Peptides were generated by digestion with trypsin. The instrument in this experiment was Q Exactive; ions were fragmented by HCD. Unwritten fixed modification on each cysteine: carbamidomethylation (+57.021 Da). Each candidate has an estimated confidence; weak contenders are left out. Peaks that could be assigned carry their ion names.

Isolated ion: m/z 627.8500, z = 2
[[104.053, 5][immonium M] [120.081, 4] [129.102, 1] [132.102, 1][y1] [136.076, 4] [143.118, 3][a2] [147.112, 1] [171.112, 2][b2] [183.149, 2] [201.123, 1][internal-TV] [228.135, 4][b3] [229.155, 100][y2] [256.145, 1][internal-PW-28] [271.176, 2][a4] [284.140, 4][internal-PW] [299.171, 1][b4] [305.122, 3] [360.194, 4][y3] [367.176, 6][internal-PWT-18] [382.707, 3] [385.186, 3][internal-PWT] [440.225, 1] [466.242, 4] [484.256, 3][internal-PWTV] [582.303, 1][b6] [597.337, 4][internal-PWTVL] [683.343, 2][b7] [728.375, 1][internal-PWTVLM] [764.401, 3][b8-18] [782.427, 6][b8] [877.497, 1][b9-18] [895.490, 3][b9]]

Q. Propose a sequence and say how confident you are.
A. IGGAPWTVLMPL
ID confidence: firm, 99%